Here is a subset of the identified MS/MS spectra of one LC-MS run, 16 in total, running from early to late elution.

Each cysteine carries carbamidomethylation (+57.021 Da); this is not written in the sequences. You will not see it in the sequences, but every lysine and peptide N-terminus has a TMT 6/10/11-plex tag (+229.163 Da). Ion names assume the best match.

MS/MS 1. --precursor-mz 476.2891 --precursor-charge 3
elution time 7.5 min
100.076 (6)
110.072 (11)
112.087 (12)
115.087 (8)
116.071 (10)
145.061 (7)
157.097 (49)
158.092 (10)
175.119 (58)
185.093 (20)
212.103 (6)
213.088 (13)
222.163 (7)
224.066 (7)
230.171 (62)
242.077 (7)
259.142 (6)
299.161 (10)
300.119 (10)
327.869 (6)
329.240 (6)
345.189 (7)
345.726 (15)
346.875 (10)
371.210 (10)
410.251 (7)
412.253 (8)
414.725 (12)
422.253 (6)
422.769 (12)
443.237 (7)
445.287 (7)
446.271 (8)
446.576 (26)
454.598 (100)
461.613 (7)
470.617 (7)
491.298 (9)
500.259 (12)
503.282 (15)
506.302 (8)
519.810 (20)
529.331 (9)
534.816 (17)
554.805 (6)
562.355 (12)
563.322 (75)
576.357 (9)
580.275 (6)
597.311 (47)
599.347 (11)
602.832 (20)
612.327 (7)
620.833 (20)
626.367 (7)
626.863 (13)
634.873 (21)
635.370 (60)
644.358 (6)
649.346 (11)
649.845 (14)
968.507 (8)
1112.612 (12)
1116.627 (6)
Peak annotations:
175.119 y1
446.271 y4
422.769 b3++
491.298 b4++
519.810 b5++
158.092 y1-NH3
259.142 y2-NH3
470.617 precursor-NH3+++
110.072 immonium H
112.087 immonium R-NH3
230.171 whole tag
Assignment: EKQHGLTR, probability 98%

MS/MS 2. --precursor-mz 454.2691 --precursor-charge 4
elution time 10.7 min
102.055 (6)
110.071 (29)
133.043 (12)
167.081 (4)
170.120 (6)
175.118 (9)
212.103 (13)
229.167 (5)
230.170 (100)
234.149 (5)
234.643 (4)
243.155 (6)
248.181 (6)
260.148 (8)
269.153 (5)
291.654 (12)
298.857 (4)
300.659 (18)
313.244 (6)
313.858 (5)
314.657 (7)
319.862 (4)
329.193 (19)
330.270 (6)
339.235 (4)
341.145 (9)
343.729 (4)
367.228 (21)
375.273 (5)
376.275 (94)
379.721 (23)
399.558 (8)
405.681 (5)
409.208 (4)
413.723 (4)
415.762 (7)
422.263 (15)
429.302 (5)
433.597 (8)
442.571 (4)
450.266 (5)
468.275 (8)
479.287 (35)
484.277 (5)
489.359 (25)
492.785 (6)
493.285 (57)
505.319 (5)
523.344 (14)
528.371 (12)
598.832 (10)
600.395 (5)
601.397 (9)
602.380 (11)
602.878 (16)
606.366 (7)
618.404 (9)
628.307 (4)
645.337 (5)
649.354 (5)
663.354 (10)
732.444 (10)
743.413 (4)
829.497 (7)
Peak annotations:
376.275 y1
489.359 y2
618.404 y3
732.444 y4
829.497 y5
367.228 b1
468.275 b2
234.643 b2++
628.307 b3
314.657 b3++
493.285 b4++
329.193 b4+++
598.832 b6++
399.558 b6+++
663.354 b7++
442.571 b7+++
600.395 y3-H2O
450.266 b2-H2O
484.277 b4-H2O++
339.235 a1
212.103 internal PN
341.145 internal PNE
102.055 immonium E
110.071 immonium H
133.043 immonium C(cam)
230.170 whole tag
Assignment: HTCKPNEIK, probability 99%

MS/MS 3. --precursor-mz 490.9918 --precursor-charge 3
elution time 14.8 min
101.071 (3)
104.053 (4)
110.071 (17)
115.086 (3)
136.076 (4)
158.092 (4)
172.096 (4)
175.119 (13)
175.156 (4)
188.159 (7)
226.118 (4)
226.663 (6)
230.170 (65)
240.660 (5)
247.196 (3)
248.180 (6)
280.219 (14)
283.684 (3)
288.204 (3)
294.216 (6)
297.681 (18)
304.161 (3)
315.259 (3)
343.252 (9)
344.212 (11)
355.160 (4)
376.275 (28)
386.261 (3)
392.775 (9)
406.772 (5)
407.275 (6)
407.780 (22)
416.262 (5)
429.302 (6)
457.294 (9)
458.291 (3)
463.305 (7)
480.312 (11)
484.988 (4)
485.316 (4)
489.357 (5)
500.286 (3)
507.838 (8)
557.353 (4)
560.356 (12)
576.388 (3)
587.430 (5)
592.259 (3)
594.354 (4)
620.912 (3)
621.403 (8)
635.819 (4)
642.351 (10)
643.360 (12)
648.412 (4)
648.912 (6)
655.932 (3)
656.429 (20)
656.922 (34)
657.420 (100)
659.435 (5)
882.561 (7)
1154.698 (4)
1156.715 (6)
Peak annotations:
376.275 y1
463.305 y2
560.356 y3
657.420 y4
507.838 y5++
344.212 b1
457.294 b2
407.780 b3++
429.302 a2
484.988 precursor-H2O+++
485.316 precursor-NH3+++
230.170 whole tag
Assignment: NIKPPSK, probability 99%

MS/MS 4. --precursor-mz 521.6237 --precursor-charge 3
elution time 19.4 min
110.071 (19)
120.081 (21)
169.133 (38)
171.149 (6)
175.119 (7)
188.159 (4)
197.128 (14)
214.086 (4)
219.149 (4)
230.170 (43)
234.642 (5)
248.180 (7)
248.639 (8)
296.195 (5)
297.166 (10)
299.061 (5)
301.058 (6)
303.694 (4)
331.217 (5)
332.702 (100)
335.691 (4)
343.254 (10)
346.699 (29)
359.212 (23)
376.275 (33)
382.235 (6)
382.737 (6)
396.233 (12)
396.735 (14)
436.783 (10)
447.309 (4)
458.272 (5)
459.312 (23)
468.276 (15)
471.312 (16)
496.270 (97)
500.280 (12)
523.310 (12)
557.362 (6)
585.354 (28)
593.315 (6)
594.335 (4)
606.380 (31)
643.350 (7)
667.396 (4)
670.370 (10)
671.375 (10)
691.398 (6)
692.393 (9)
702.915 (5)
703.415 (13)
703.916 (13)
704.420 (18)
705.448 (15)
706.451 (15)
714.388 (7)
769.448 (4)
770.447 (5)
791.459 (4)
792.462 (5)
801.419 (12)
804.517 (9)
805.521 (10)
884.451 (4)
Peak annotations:
175.119 y1
343.254 b1
471.312 b2
585.354 b3
458.272 y4-CH4SO
643.350 y6-CH4SO
714.388 y7-CH4SO
801.419 y8-CH4SO
557.362 a3
230.170 whole tag
Assignment: IQNISANASM(ox)LR, probability 90%

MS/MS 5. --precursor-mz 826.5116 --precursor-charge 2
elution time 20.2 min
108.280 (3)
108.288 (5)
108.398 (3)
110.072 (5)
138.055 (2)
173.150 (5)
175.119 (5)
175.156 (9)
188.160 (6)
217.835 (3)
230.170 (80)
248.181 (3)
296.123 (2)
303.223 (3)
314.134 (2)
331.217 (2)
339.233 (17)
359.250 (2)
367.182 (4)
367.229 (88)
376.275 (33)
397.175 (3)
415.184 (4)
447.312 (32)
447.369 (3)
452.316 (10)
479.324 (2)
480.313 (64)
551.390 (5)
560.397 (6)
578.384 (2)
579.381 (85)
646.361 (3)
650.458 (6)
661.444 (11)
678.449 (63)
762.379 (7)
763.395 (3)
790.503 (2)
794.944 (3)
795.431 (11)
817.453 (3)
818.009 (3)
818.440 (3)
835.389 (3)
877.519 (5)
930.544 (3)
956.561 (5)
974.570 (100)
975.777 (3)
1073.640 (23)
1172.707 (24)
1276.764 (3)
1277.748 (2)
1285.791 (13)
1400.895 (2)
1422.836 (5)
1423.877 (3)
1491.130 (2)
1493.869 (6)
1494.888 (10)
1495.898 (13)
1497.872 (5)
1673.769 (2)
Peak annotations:
376.275 y1
447.312 y2
560.397 y3
661.444 y4
877.519 y6
974.570 y7
1073.640 y8
1172.707 y9
1285.791 y10
367.229 b1
480.313 b2
579.381 b3
678.449 b4
359.250 y1-NH3
956.561 y7-H2O
339.233 a1
452.316 a2
551.390 a3
650.458 a4
296.123 internal PSE-H2O
314.134 internal PSE
415.184 internal PSET
110.072 immonium H
230.170 whole tag
Assignment: HIVVPSETIAK, probability 99%

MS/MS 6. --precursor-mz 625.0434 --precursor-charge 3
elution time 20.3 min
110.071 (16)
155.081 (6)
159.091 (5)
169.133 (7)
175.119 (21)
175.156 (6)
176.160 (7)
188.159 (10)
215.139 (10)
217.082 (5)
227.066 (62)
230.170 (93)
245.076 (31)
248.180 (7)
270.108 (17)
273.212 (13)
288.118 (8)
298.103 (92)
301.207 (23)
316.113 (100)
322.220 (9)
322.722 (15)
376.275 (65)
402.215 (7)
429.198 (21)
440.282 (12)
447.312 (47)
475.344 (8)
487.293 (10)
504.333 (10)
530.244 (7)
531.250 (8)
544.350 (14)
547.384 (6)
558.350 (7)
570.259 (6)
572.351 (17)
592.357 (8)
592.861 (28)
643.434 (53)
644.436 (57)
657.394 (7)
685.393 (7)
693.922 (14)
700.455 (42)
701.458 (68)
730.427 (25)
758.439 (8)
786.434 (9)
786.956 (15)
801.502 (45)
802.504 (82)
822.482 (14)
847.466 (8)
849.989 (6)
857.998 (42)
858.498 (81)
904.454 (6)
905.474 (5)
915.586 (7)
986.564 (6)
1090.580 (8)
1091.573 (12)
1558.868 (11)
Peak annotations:
376.275 y1
504.333 y2
730.427 y4
544.350 y5++
693.922 y8++
786.956 y9++
301.207 b1
487.293 b2
657.394 b4
786.434 b5
572.351 b6++
685.393 b8++
273.212 a1
758.439 a5
159.091 immonium W
230.170 whole tag
Assignment: AWGLEKPEQK, probability 99%

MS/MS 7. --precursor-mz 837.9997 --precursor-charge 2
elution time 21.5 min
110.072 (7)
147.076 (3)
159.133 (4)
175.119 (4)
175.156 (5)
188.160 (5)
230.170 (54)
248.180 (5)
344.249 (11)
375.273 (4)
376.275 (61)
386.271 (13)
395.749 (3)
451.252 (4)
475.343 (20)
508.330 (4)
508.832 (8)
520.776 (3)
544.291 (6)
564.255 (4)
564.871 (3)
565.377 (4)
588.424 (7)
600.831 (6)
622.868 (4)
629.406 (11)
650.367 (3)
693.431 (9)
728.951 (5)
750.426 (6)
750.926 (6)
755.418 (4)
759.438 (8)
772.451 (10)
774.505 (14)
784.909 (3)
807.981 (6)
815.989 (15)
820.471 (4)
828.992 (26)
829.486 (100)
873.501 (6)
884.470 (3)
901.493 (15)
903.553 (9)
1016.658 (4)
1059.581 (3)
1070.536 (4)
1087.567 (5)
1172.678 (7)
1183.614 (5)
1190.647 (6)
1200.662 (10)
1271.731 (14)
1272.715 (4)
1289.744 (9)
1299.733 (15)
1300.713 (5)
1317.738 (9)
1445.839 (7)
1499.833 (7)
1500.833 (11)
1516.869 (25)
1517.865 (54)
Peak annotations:
376.275 y1
475.343 y2
588.424 y3
774.505 y4
903.553 y5
1190.647 y8
1289.744 y9
386.271 b1
772.451 b5
901.493 b6
451.252 b6++
1087.567 b7
544.291 b7++
1200.662 b8
600.831 b8++
1299.733 b9
650.367 b9++
1271.731 y9-H2O
1272.715 y9-NH3
755.418 b5-NH3
884.470 b6-NH3
1070.536 b7-NH3
1183.614 b8-NH3
873.501 a6
1059.581 a7
828.992 precursor-H2O++
829.486 precursor-NH3++
230.170 whole tag
Assignment: RVTGEEWLVK, probability 99%

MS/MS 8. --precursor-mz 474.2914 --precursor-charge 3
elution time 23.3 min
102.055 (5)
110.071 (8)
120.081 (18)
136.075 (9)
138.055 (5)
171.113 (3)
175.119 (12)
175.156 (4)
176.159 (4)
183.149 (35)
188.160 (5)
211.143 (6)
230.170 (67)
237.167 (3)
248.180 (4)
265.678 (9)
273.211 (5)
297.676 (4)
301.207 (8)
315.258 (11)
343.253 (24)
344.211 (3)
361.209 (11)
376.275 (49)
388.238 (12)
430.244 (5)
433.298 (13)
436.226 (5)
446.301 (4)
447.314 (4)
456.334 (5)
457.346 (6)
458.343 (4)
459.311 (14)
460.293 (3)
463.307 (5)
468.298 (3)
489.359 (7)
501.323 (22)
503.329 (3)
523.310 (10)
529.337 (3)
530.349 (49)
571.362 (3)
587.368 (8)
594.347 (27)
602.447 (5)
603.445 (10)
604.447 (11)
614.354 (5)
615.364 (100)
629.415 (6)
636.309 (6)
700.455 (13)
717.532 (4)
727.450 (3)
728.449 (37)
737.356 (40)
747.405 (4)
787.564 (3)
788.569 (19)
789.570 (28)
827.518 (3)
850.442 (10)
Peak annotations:
376.275 y1
523.310 y2
594.347 y3
297.676 y3++
301.207 b1
388.238 b2
501.323 b3
615.364 b4
728.449 b5
827.518 b6
459.311 y2-CH4SO
530.349 y3-CH4SO
265.678 y3-CH4SO++
629.415 y4-CH4SO
273.211 a1
587.368 a4
700.455 a5
230.170 whole tag
Assignment: ASLNLVAM(ox)K, probability 99%

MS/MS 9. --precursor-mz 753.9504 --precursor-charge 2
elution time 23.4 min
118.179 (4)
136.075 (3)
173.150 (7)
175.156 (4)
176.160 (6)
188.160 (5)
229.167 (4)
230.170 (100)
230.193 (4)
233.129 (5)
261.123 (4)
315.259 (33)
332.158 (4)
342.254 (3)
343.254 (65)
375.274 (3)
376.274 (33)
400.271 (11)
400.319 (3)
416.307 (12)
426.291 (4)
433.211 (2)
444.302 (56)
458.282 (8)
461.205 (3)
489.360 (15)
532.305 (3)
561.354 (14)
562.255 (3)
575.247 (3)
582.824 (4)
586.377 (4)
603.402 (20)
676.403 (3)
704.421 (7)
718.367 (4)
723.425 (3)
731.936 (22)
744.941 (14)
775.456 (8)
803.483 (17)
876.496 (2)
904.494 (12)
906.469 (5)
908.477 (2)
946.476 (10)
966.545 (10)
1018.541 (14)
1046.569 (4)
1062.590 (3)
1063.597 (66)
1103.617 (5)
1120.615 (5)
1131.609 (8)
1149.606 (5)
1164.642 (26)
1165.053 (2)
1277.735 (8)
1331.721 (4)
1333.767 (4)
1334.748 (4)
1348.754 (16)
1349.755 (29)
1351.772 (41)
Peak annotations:
376.274 y1
489.360 y2
603.402 y3
803.483 y5
966.545 y6
1063.597 y7
532.305 y7++
1164.642 y8
582.824 y8++
343.254 b1
444.302 b2
704.421 b4
775.456 b5
904.494 b6
1018.541 b7
1131.609 b8
586.377 y3-NH3
1046.569 y7-NH3
426.291 b2-H2O
315.259 a1
416.307 a2
876.496 a6
744.941 precursor-H2O++
233.129 internal PY-CO
261.123 internal PY
332.158 internal PYA
433.211 internal TPYA
461.205 internal PYAE
575.247 internal PYAEN
136.075 immonium Y
230.170 whole tag
Assignment: LTPYAENLK, probability 99%

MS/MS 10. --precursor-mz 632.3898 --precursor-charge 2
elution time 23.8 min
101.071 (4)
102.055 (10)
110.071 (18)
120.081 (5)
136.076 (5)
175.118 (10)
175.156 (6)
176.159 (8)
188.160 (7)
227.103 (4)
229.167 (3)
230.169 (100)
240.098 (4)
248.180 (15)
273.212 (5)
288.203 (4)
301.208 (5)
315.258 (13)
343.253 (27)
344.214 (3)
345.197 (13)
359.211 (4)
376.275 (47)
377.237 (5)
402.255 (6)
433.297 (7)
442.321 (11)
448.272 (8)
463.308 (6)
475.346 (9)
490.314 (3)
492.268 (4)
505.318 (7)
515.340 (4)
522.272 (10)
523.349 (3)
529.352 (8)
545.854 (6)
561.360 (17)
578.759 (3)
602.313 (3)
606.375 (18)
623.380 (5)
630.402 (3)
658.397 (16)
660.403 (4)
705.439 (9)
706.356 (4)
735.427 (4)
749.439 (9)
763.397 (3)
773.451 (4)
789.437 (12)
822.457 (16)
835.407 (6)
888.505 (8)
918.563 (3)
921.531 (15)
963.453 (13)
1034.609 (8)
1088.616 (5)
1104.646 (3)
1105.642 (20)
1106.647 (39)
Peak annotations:
376.275 y1
475.346 y2
735.427 y4
822.457 y5
921.531 y6
343.253 b1
442.321 b2
529.352 b3
658.397 b4
789.437 b5
888.505 b6
359.211 y4-H2O++
315.258 a1
630.402 a4
623.380 precursor-H2O++
102.055 immonium E
230.169 whole tag
Assignment: LVSEMVK, probability 99%

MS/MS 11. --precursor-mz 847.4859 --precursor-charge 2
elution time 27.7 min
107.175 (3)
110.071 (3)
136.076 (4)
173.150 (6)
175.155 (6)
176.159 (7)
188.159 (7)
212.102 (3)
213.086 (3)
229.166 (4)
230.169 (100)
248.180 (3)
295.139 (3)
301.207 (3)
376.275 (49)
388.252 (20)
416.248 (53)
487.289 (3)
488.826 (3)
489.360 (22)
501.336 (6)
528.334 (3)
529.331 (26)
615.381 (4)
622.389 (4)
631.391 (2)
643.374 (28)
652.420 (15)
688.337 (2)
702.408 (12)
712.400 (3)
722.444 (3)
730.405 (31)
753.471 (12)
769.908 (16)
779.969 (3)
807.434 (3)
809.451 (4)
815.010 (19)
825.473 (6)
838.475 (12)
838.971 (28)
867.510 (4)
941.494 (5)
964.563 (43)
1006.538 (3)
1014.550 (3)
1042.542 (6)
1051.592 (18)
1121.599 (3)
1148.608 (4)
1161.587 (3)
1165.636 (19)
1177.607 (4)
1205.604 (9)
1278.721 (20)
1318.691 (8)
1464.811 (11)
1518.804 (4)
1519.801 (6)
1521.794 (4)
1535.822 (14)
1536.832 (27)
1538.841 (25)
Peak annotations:
376.275 y1
489.360 y2
652.420 y3
753.471 y4
867.510 y5
964.563 y6
1051.592 y7
1165.636 y8
1278.721 y9
416.248 b1
529.331 b2
643.374 b3
730.405 b4
941.494 b6
1042.542 b7
1205.604 b8
1318.691 b9
1148.608 y8-NH3
712.400 b4-H2O
809.451 b5-H2O
388.252 a1
501.336 a2
615.381 a3
702.408 a4
1014.550 a7
1177.607 a8
838.475 precursor-H2O++
838.971 precursor-NH3++
212.102 internal PN
136.076 immonium Y
230.169 whole tag
Assignment: WLNSPNTYLK, probability 99%

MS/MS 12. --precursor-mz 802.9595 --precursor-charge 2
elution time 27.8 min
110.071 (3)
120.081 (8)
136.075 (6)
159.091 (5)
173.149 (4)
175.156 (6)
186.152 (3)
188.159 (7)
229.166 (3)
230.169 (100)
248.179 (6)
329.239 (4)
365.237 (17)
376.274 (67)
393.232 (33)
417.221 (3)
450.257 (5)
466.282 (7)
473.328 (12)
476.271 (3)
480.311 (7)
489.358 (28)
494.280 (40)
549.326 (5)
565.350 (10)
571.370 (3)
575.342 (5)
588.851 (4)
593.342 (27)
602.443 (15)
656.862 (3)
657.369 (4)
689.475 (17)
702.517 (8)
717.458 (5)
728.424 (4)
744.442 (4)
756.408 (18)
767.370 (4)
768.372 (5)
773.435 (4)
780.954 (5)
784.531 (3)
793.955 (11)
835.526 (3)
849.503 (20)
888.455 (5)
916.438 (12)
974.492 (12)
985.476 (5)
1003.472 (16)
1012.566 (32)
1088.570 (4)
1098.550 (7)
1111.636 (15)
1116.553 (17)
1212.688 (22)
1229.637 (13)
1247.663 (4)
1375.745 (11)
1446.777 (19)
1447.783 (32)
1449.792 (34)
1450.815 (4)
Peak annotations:
376.274 y1
489.358 y2
602.443 y3
689.475 y4
849.503 y5
1012.566 y6
1111.636 y7
1212.688 y8
393.232 b1
494.280 b2
593.342 b3
756.408 b4
916.438 b5
1003.472 b6
1116.553 b7
1229.637 b8
476.271 b2-H2O
575.342 b3-H2O
1098.550 b7-H2O
365.237 a1
466.282 a2
565.350 a3
793.955 precursor-H2O++
136.075 immonium Y
230.169 whole tag
Assignment: YTVYCSLLK, probability 99%

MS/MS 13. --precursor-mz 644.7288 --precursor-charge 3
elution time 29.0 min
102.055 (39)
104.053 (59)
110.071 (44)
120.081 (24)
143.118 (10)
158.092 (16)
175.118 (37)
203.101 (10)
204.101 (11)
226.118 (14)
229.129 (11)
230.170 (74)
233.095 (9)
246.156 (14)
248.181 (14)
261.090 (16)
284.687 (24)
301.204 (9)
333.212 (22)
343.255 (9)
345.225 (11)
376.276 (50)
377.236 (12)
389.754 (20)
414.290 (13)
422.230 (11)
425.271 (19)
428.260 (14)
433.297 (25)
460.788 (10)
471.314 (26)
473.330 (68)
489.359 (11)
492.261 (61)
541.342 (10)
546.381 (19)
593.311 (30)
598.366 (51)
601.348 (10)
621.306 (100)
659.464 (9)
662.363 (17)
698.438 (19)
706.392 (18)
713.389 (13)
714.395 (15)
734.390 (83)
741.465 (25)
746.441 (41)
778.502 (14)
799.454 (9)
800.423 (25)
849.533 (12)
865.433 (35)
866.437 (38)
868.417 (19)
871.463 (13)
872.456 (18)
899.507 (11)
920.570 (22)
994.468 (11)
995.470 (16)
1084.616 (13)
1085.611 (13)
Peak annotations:
376.276 y1
473.330 y2
698.438 y4
899.507 y7
471.314 b2
778.502 b5
849.533 b6
920.570 b7
230.170 whole tag
Assignment: QLPPLAALGGSPQPK, probability 90%
Probable co-eluting peptide: FDEIMEASDGIM(ox)VAR (3+, m/z 643.65): y1 175.118, y2 246.156, y3 345.225, b2 492.261, b3 621.306, y6 662.363, b4 734.390, b5 865.433, b6 994.468

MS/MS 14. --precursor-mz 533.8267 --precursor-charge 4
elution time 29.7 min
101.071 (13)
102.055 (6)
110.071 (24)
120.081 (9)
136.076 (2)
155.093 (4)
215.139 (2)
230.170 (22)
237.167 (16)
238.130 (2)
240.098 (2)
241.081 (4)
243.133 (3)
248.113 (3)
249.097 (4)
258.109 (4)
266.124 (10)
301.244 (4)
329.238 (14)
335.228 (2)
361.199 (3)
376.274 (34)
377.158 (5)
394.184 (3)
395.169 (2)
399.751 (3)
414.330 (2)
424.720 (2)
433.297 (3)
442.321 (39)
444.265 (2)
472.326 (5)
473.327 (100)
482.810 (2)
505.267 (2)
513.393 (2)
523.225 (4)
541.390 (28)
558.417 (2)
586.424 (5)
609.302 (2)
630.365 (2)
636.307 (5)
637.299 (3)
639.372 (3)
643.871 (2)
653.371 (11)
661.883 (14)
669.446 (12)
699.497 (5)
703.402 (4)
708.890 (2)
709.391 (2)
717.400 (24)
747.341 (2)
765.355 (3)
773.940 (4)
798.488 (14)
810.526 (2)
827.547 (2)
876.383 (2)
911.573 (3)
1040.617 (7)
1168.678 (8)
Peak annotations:
376.274 y1
473.327 y2
237.167 y2++
699.497 y4
827.547 y5
482.810 y6++
329.238 b1
442.321 b2
541.390 b3
669.446 b4
798.488 b5
911.573 b6
1040.617 b7
1168.678 b8
653.371 b9++
717.400 b10++
773.940 b11++
810.526 y5-NH3
708.890 b10-NH3++
301.244 a1
414.330 a2
513.393 a3
215.139 internal EL-CO
238.130 internal QH-CO
240.098 internal QE-H2O
243.133 internal EL
258.109 internal QE
266.124 internal QH
377.158 internal EQH-H2O
394.184 internal QHQ
395.169 internal EQH
523.225 internal EQHQ
101.071 immonium Q
102.055 immonium E
110.071 immonium H
230.170 whole tag
709.391 b10-NH3++ isotope
Assignment: VLVQELEQHQLLPK, probability 99%

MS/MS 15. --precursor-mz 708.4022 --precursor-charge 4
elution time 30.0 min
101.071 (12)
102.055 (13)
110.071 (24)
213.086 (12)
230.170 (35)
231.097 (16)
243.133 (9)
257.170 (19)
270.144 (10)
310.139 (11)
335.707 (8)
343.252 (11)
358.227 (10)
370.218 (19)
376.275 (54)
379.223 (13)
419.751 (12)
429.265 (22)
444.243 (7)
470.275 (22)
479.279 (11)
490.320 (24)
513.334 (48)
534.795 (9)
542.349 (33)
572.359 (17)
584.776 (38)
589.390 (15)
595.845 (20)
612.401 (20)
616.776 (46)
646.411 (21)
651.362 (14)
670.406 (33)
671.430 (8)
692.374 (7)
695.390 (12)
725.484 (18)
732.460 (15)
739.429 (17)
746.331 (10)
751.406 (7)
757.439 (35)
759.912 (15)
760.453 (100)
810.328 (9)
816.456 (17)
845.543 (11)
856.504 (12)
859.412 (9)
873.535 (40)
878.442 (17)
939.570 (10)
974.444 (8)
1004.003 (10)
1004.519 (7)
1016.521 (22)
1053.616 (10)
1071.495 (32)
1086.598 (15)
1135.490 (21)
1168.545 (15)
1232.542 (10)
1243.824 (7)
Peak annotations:
376.275 y1
513.334 y2
257.170 y2++
612.401 y3
725.484 y4
939.570 y6
1053.616 y7
595.845 y8++
695.390 y10++
759.912 y11++
816.456 y12++
358.227 b1
429.265 b2
542.349 b3
670.406 b4
757.439 b5
856.504 b6
1086.598 b8
1004.003 b16++
651.362 y9-NH3++
751.406 y11-NH3++
739.429 b5-H2O
101.071 immonium Q
102.055 immonium E
110.071 immonium H
230.170 whole tag
Assignment: QALQSVTELLEAQHNDVLVHK, probability 99%

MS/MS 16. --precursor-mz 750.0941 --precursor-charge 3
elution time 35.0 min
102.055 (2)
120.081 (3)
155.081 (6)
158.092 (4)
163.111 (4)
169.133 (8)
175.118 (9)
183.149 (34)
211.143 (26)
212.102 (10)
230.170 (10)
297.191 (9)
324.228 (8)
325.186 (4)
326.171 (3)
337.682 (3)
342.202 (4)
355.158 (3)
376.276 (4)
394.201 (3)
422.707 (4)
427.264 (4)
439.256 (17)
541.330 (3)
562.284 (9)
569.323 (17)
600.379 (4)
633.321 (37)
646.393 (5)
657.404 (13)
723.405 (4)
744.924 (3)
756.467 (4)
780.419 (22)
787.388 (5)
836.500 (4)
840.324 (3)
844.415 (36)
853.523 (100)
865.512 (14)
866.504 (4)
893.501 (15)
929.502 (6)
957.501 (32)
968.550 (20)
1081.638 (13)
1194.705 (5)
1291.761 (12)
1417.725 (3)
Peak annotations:
175.118 y1
600.379 y5
657.404 y6
756.467 y7
853.523 y8
427.264 y8++
968.550 y9
1081.638 y10
1194.705 y11
1291.761 y12
646.393 y12++
562.284 b4
633.321 b5
787.388 b7
844.415 b8
957.501 b9
158.092 y1-NH3
836.500 y8-NH3
569.323 b5-CH4SO
780.419 b8-CH4SO
893.501 b9-CH4SO
929.502 a9
155.081 internal PG
183.149 internal LP-CO
211.143 internal LP
212.102 internal PGG
324.228 internal LPL
325.186 internal PGGL
326.171 internal LDP
342.202 internal LLD
439.256 internal PLLD
230.170 whole tag
Assignment: M(ox)AGGAPGGLPLLDPVGALQLR, probability 99%

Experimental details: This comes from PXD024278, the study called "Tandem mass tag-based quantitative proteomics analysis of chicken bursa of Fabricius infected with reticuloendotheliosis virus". Species sampled: Gallus gallus. Sample conditions: strain: specific-pathogen-free chicken; material: bursa of Fabricius; fraction: 5. Proteins were subjected to digestion with trypsin. Fragmentation was carried out by HCD, with Q Exactive Plus as the instrument.